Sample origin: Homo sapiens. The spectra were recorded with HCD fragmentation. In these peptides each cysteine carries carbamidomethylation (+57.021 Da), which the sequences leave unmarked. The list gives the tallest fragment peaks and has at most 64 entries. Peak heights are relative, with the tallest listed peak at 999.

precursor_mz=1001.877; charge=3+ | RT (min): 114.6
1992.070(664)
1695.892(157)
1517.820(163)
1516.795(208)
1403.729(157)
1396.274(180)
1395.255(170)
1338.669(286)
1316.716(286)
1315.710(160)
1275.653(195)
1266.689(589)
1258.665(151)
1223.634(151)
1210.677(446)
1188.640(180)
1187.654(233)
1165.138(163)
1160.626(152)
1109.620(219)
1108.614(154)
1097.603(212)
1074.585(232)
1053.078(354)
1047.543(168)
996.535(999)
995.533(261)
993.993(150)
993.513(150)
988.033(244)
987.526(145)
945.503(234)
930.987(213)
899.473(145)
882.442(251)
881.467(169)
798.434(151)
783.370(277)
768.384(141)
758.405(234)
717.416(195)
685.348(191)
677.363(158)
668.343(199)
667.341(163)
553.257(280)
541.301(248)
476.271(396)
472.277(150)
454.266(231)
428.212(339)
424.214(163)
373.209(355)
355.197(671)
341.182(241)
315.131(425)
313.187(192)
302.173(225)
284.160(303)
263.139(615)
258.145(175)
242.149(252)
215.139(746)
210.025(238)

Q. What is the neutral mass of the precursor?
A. 3002.609 Da, which is the difference m/z − 1.00728 multiplied by 3.

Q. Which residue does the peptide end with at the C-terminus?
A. The residue is leucine or isoleucine (L/I).

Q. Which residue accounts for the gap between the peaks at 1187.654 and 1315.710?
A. Gap of 128.056 observed, consistent with residue mass 128.059 for glutamine (Q).

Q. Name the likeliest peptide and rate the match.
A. TISAVGEQLLPTVEHLQLELDQLKSEL [0.99]

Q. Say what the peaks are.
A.
476.271 y4
717.416 y6
1187.654 y10
1315.710 y11
1992.070 y17
996.535 y17++
1053.078 y18++
1266.689 y22++
1395.255 y25++
215.139 b2
302.173 b3
373.209 b4
472.277 b5
1109.620 b11
1210.677 b12
987.526 y17-H2O++
988.033 y17-NH3++
1165.138 y20-NH3++
284.160 b3-H2O
355.197 b4-H2O
454.266 b5-H2O
768.384 b8-H2O
881.467 b9-H2O
995.533 b10-NH3
242.149 int(QL)
258.145 int(SAV)
315.131 int(GEQ)
428.212 int(GEQL)
677.363 int(PTVEHL)

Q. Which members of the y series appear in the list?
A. y4, y6, y10, y11, y17, y18, y22 and y25.

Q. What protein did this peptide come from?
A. SUN domain-containing protein 1 (SUN1, O94901), residues 463 to 489.

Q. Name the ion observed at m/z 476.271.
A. Assignment for m/z 476.271: y4, i.e. the last 4 residues (KSEL), charge 1+.

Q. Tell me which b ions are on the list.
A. b2, b3, b4, b5, b11 and b12.